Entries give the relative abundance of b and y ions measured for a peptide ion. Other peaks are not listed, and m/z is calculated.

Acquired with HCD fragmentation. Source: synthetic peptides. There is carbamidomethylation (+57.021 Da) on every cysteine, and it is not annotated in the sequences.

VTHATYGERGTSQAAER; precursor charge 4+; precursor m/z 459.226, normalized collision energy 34
175.12 40 y1
188.10 5 y3++
201.12 8 b2
304.16 29 y2
338.18 15 b3
375.20 86 y3
409.22 15 b4
446.24 100 y4
487.24 12 b14+++
508.25 5 b9++
510.27 14 b5
536.76 5 b10++
545.26 6 y15+++
574.29 6 y5
581.28 25 y11++
587.29 18 b11++
630.80 21 b12++
662.82 9 y12++
694.83 8 b13++
748.86 15 y14++

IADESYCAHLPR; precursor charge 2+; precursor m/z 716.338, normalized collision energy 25
175.12 10 y1
185.13 21 b2
272.17 100 y2
300.16 12 b3
385.26 37 y3
429.20 9 b4
502.24 7 y8++
522.31 29 y4
566.76 30 y9++
593.35 12 y5
624.28 93 y10++
659.80 80 y11++
753.38 42 y6
916.45 34 y7
1003.48 46 y8
1047.42 33 b9
1132.52 20 y9
1160.50 61 b10
1247.55 50 y10
1318.58 11 y11

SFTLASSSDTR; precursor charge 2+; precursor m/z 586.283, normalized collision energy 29
175.12 2 y1
235.11 30 b2
276.17 37 y2
336.16 27 b3
362.17 2 y7++
391.19 2 y3
418.71 1 y8++
449.24 3 b4
469.23 2 y9++
478.23 6 y4
520.28 3 b5
565.26 18 y5
607.31 1 b6
652.29 70 y6
723.33 100 y7
836.41 38 y8
937.46 42 y9

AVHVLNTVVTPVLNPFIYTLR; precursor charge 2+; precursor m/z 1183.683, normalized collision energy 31
175.12 5 y1
308.17 100 b3
389.25 2 y3
407.24 69 b4
520.32 27 b5
552.31 5 y4
634.37 16 b6
665.40 3 y5
717.41 16 y12++
735.41 18 b7
816.48 15 y14++
834.48 13 b8
909.52 11 y7
933.55 11 b9
1023.56 5 y8
1034.60 6 b10
1098.63 2 y19++
1136.65 3 y9
1332.77 44 y11
1433.82 32 y12
1457.85 1 b14
1532.88 36 y13
1631.95 16 y14
1733.00 11 y15
1847.04 14 y16
1960.13 14 y17

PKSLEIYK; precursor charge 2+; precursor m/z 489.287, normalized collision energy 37
147.11 64 y1
226.15 42 b2
278.16 1 b5++
310.18 100 y2
313.19 9 b3
423.26 30 y3
426.27 4 b4
440.76 8 y7++
552.30 18 y4
555.31 20 b5
665.39 13 y5
668.40 13 b6
752.42 83 y6
831.46 3 b7
880.51 39 y7

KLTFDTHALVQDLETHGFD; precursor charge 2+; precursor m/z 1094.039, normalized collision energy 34
242.19 10 b2
338.13 4 y3
343.23 13 b3
475.19 100 y4
490.30 6 b4
576.24 51 y5
605.33 31 b5
627.85 3 b11++
685.36 29 b12++
705.28 13 y6
706.38 9 b6
741.35 3 y13++
791.88 4 y14++
806.42 9 b14++
818.37 26 y7
843.44 32 b7
856.95 7 b15++
914.47 42 b8
925.48 7 b16++
933.39 14 y8
953.99 18 b17++
973.45 8 y17++
1027.56 37 b9
1061.45 13 y9
1126.63 28 b10
1160.52 13 y10
1254.68 8 b11
1273.61 11 y11
1344.64 9 y12
1369.71 9 b12
1481.70 4 y13

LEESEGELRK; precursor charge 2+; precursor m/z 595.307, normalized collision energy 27
147.11 8 y1
243.13 94 b2
301.68 1 y5++
303.21 7 y2
366.21 1 y6++
372.18 24 b3
409.72 8 y7++
416.30 15 y3
459.21 7 b4
474.24 80 y8++
522.25 5 b9++
538.76 55 y9++
545.34 6 y4
588.25 6 b5
602.36 56 y5
731.40 24 y6
774.32 2 b7
818.44 62 y7
887.40 1 b8
947.48 100 y8
1043.50 8 b9
1076.52 15 y9

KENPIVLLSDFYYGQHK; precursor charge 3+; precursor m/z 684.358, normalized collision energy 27
147.11 10 y1
258.14 4 b2
284.17 20 y2
291.67 13 b5++
316.66 10 y5++
341.20 24 b6++
372.19 12 b3
397.74 30 b7++
398.19 15 y6++
412.23 5 y3
454.28 17 b8++
469.25 53 y4
471.73 27 y7++
497.80 10 b9++
529.24 14 y8++
555.31 5 b10++
572.76 33 y9++
582.32 26 b5
628.85 6 b11++
629.30 19 y10++
632.32 81 y5
681.39 96 b6
685.84 12 y11++
710.38 2 b12++
735.37 6 y12++
791.91 3 b13++
791.92 3 y13++
794.48 100 b7
840.44 15 y14++
897.46 12 y15++
907.56 22 b8
942.45 31 y7
952.98 4 b16++
961.99 10 y16++
994.59 5 b9
1057.47 31 y8
1109.62 32 b10
1144.51 62 y9
1256.69 14 b11
1257.59 19 y10
1370.67 8 y11
1419.75 5 b12
1469.74 3 y12

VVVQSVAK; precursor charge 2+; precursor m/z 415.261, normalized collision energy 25
147.11 5 y1
199.14 33 b2
218.15 2 y2
298.21 2 b3
316.19 8 y6++
317.22 1 y3
365.73 2 y7++
404.25 6 y4
532.31 13 y5
631.38 100 y6
730.45 17 y7